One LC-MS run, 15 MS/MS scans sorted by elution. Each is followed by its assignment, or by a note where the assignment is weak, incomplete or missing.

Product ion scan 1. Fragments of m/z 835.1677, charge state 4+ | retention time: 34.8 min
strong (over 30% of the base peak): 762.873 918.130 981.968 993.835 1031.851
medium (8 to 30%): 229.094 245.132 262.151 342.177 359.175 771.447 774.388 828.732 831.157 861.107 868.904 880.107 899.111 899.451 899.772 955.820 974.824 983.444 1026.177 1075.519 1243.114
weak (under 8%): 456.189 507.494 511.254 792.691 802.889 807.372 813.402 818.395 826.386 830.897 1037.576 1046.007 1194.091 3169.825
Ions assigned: 262.151 is y2 +SR, 762.873 is y14^2, 868.904 is y16^2 +PD, 981.968 is y18^2 +PE, 1046.007 is y19^2 +K, 1194.091 is y22^2 +PAK, 861.107 is y24^3 +PP, 880.107 is y25^3 +G, 899.111 is y26^3 +G, 918.130 is y27^3 +G, 955.820 is y28^3 +I, 974.824 is y29^3 +G, 993.835 is y30^3 +G, 1031.851 is y31^3 +N, 1075.519 is y32^3 +M, 245.132 is b2 +IM, 359.175 is b3 +N, 1026.177 is b31^3, 511.254 is y10-H2O^2, 456.189 is b5-NH3, 229.094 is int. NGG, 342.177 is int. NGGI, 899.451 is y26^3 13C
Interpretation: IMNGGIGGGPPPAKKPEPDAREEQPTGPPAESR, highly likely
Taxon: Homo sapiens | Stretches of unproven order: P12-K14, P16-E17, P18-D19, A20-E31, S32-R33

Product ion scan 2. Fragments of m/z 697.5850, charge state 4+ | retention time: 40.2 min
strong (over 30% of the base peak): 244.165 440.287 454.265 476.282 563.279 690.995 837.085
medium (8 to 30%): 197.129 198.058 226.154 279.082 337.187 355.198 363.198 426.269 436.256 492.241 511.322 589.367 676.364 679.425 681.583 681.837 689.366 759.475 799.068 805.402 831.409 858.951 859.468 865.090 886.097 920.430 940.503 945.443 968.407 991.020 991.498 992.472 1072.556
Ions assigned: 363.198 is y3 +TSR, 476.282 is y4 +L, 589.367 is y5 +I, 759.475 is y7 +GL, 940.503 is y16^2, 991.020 is y17^2 +T, 1072.556 is y18^2 +Y, 799.068 is y21^3 +GGH, 837.085 is y22^3 +N, 886.097 is y23^3 +M[+15.9949], 279.082 is b2 +MM[+15.9949], 681.583 is parent-CH4SO^4, 681.837 is parent-CH4SO^4 13C
Interpretation: MM[+15.9949]NGGHYTYSENRVEKDGLILTSR, about even; or M[+15.9949]MNGGHYTYSENRVEKDGLILTSR, about even
Too few site-determining ions to place the modification firmly.
Taxon: Homo sapiens

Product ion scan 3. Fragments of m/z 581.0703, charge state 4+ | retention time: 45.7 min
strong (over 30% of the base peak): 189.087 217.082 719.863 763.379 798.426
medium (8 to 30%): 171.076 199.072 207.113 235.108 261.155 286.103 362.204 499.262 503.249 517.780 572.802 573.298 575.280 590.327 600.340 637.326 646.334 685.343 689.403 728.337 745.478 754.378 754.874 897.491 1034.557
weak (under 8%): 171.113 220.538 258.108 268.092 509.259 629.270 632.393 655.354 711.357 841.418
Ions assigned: 600.340 is y6, 798.426 is y8 +PT, 655.354 is b12^2, 1034.557 is b9-H2O, 517.780 is b9-H2O^2
Interpretation: HRPDGKYVVVTGITPTPLGEGK, about even

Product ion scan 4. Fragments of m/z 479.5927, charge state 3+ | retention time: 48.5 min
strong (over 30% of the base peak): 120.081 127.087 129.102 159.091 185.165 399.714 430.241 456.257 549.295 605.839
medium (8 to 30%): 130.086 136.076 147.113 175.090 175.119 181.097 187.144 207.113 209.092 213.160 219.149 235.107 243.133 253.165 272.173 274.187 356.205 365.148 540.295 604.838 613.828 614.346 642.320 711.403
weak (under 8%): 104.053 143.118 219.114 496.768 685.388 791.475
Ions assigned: 175.119 is y1 +R, 430.241 is y4 +APS, 642.320 is y6 +PD, 399.714 is y7^2 +R, 456.257 is y8^2 +I, 549.295 is y9^2 +W, 605.839 is y10^2 +L, 207.113 is y4-NH3^2, 540.295 is y9-H2O^2, 209.092 is b2-H2O, 159.091 is imm. W
Interpretation: EPLWIRPDAPSR, almost certain
Taxon: Homo sapiens | Stretches of unproven order: E1-P2, P7-D8, A9-S11

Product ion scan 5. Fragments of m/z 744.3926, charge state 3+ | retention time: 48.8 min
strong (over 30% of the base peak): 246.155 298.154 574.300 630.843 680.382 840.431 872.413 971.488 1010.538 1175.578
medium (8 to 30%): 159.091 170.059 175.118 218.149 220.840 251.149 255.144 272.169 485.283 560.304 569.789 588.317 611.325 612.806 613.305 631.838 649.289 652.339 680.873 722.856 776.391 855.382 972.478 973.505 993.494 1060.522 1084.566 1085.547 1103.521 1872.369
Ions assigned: 175.118 is y1 +R, 246.155 is y2 +A, 872.413 is y8, 971.488 is y9 +V, 1084.566 is y10 +L, 611.325 is y11^2 +H, 840.431 is b7, 1010.538 is b9 +VA, 574.300 is b10^2 +H, 630.843 is b11^2 +L, 680.382 is b12^2 +V, 993.494 is b18^2, 855.382 is y8-NH3, 251.149 is int. HL
Interpretation: RNVQLNDVAHLVQPSQADAR, highly likely
Taxon: Homo sapiens | Stretches of unproven order: R1-D7, V8-A9, Q13-D18

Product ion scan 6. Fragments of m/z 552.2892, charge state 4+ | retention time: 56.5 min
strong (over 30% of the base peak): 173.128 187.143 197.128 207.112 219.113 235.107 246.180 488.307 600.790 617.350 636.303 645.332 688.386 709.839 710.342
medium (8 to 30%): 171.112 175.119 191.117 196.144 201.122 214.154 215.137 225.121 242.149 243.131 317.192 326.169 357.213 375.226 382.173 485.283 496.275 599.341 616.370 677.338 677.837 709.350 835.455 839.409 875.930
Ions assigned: 246.180 is y2 +VK, 375.226 is y3 +E, 488.307 is y4 +L, 617.350 is y5 +E, 688.386 is y6 +A, 835.455 is y7 +F, 875.930 is y15^2, 242.149 is b2 +QL, 357.213 is y3-H2O, 599.341 is y5-H2O, 225.121 is b2-NH3, 326.169 is b3-NH3, 496.275 is b5-NH3, 677.338 is b12-H2O^2, 677.837 is b12-NH3^2, 214.154 is a2
Interpretation: QLTLGAYKHETEFAELEVK, highly likely
Taxon: Homo sapiens | Stretches of unproven order: Q1-L2, T3-L4, G5-E12, V18-K19

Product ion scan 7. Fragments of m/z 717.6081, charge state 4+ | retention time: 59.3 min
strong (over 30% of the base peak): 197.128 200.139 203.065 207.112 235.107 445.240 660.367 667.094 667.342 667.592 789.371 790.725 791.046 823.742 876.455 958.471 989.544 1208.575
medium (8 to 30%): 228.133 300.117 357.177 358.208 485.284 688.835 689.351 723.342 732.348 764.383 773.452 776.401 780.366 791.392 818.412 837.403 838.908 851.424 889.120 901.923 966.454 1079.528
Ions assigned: 358.208 is y3 +PNK, 445.240 is y4 +S, 660.367 is y6 +SK, 773.452 is y7 +L, 876.455 is y8 +C, 989.544 is y9 +L, 790.725 is y21^3, 823.742 is y22^3 +V, 889.120 is y24^3 +PV, 667.094 is y24^4, 203.065 is b2 +SD, 300.117 is b3 +P, 837.403 is b23^3, 667.342 is y24^4 13C, 667.592 is y24^4 13C2
Interpretation: SDPVVSYRETVSEESNVLCLSKSPNK, highly likely
Taxon: Homo sapiens | Stretches of unproven order: S1-D2, S6-V17, S21-K22, P24-K26

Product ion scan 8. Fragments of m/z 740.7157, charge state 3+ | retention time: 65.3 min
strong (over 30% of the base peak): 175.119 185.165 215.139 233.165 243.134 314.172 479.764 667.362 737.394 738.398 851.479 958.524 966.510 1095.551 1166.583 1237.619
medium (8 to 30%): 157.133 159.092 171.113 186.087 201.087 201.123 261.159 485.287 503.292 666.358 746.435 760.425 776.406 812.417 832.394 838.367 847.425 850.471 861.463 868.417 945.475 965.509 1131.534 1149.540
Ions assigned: 746.435 is y6, 861.463 is y7 +D, 958.524 is y8 +P, 479.764 is y8^2, 261.159 is b2 +LF, 832.394 is b7, 945.475 is b8 +I, 1149.540 is b10 +CT, 847.425 is y15-H2O^2, 1131.534 is b10-H2O, 233.165 is a2
Interpretation: LFTFHADICTLPDTEKQIK, highly likely
Taxon: Bos taurus | Stretches of unproven order: L1-F2, T3-D7, C9-T10, T14-K19

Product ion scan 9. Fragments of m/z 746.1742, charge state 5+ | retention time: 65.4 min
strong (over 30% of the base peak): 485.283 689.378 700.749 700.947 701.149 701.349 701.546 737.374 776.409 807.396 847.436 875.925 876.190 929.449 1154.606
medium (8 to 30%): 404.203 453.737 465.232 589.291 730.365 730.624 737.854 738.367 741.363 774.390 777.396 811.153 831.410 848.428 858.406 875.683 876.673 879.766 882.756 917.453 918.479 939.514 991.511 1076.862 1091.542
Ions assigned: 929.449 is y8, 465.232 is y8^2, 1154.606 is y10 +PK, 991.511 is y17^2, 858.406 is b22^3
Interpretation: INPYMSSPCHIEM[+15.9949]ILTEKEQIVPKPEEEVAQK, less likely; or INPYM[+15.9949]SSPCHIEMILTEKEQIVPKPEEEVAQK, less likely
Too few site-determining ions to place the modification firmly.

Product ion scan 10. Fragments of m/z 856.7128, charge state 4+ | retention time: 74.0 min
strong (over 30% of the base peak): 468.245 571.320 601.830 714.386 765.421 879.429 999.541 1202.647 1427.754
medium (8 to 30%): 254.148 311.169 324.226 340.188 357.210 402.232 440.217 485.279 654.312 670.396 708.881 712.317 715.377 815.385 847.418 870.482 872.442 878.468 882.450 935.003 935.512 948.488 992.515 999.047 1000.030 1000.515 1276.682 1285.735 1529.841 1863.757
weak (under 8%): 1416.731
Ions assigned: 402.232 is y4, 654.312 is y6 +HD, 879.429 is y8 +PQ, 440.217 is y8^2, 992.515 is y9 +L, 1202.647 is y11 +PL, 601.830 is y11^2, 1427.754 is y13 +PQ, 714.386 is y13^2, 254.148 is b3 +GPV, 311.169 is b4 +G, 712.317 is b9, 1416.731 is b15, 708.881 is b15^2, 1529.841 is b16 +L, 765.421 is b16^2, 878.468 is b18^2 +PE, 935.003 is b19^2 +L, 999.047 is b20^2 +Q, 324.226 is int. LPL, 468.245 is int. PELQ, 935.512 is b19^2 13C, 999.541 is b20^2 13C
Interpretation: GPVGGSDAAPQRLPLLPELQPQPLLPQHDSPAK, highly likely
Taxon: Homo sapiens | Stretches of unproven order: G1-V3, G5-A9, P10-L15, P17-E18, P21-Q22, P23-L24, P26-Q27, H28-D29, S30-K33

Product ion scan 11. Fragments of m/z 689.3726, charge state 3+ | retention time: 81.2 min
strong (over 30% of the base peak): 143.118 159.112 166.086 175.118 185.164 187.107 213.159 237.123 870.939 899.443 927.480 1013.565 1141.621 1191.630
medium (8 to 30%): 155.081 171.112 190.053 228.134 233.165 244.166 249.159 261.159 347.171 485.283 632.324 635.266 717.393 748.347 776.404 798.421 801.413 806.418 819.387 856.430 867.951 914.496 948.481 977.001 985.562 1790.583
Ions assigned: 175.118 is y1 +R, 806.418 is y14^2, 870.939 is y15^2 +E, 927.480 is y16^2 +I, 977.001 is y17^2 +V, 213.159 is b2 +LV, 185.164 is a2
Interpretation: LVIEEAERSIHDALCVIR, highly likely
Taxon: Homo sapiens | Stretches of unproven order: E5-I17

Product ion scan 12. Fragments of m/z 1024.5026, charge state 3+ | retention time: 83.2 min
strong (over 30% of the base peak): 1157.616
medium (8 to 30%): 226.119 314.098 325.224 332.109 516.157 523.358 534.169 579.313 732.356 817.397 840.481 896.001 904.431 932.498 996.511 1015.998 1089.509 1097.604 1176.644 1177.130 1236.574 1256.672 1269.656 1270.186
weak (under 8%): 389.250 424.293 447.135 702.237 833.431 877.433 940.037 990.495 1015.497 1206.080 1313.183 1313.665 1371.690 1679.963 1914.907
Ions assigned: 389.250 is y3 +TLR, 833.431 is y7, 932.498 is y8 +V, 1157.616 is y10 +PQ, 579.313 is y10^2, 1256.672 is y11 +V, 1679.963 is y15, 840.481 is y15^2, 940.037 is y17^2 +AQ, 1097.604 is y19^2 +WE, 1176.644 is y21^2 +GT, 1269.656 is y22^2 +W, 1313.183 is y23^2 +S, 332.109 is b3 +DSE, 447.135 is b4 +D, 534.169 is b5 +S, 1914.907 is b17, 896.001 is y16-NH3^2, 314.098 is b3-H2O, 516.157 is b5-H2O, 702.237 is b6-H2O, 226.119 is int. QP, 325.224 is int. PVK, 424.293 is int. PVKV, 523.358 is int. PVKVV
Interpretation: DSEDSWGTWEAQPVKVVPQVETVDTLR, highly likely
Taxon: Homo sapiens | Stretches of unproven order: D1-E3, G7-T8, W9-E10, A11-Q12, P13-V16, P18-Q19, E21-D24, T25-R27

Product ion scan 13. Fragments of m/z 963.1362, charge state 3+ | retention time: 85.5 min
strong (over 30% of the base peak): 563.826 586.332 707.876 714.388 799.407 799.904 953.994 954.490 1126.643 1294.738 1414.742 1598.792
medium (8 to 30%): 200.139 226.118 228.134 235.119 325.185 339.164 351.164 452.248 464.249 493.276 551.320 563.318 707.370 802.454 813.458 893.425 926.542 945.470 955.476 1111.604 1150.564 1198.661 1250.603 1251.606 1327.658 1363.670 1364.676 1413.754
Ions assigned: 802.454 is y7, 1126.643 is y10 +PQV, 563.826 is y10^2, 1294.738 is y12 +PA
Interpretation: LLEGDGGPNTGGMGAYCPAPQVSNDLLLK, about even

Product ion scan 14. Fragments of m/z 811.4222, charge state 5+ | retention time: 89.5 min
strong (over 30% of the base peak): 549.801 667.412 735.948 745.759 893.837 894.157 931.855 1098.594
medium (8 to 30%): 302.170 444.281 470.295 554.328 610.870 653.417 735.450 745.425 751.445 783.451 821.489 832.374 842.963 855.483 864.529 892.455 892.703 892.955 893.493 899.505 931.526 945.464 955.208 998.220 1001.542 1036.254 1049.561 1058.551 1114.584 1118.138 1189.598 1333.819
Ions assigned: 444.281 is y4, 842.963 is y15^2, 899.505 is y16^2 +I, 1049.561 is y19^2 +GNE, 302.170 is b3 +SLT
Interpretation: SLTANPELIDRLACLSEEGNEIESGKIIFSEHLPLSK, about even
Probable co-eluting peptide: VRVPEGLLKDLLPGPVTLVMER (3+), giving 751.445 is b7, 864.529 is b8, 1001.542 is y9, 1098.594 is y10, 1333.819 is b12

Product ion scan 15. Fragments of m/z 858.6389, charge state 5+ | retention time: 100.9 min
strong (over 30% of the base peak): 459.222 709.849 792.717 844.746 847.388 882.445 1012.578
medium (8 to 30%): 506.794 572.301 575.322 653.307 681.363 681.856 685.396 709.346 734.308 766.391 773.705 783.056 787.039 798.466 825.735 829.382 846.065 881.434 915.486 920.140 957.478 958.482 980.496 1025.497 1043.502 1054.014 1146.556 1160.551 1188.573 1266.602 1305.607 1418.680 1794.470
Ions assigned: 1012.578 is y8, 506.794 is y8^2, 575.322 is y9^2 +H, 681.363 is y11^2 +PD, 1025.497 is y17^2, 1054.014 is y18^2 +G, 773.705 is y20^3 +PD, 1188.573 is y21^2 +G, 792.717 is y21^3, 825.735 is y22^3 +V, 1266.602 is y23^2 +G, 844.746 is y23^3, 882.445 is y24^3 +L, 920.140 is y25^3 +I, 734.308 is b7, 847.388 is b8 +I, 1043.502 is b10 +PV, 1305.607 is b12 +FD, 1418.680 is b13 +L, 829.382 is b8-H2O, 459.222 is int. PVFD
Interpretation: QAFQGDSIPVFDLLILGVGPDGHTCSLFPDHPLLQEREK, highly likely
Taxon: Homo sapiens | Stretches of unproven order: Q1-S7, P9-V10, F11-D12, P20-D21, H23-F28, P29-D30, P32-K39

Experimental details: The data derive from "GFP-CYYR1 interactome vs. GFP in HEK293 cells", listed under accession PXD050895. Sample source (organism): Homo sapiens. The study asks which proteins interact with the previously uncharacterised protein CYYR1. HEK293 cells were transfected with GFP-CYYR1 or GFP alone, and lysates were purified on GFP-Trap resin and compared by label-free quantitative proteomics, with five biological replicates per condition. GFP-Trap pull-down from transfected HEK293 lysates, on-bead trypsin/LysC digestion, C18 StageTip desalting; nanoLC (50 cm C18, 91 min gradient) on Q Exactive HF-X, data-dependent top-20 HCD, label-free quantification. Conditions of this sample: strain: HEK293; material: cell lysate; extract: GFP-Trap affinity pull-down. The sample was digested using trypsin. Instrument used: Q Exactive HF-X. Fragmentation used: HCD.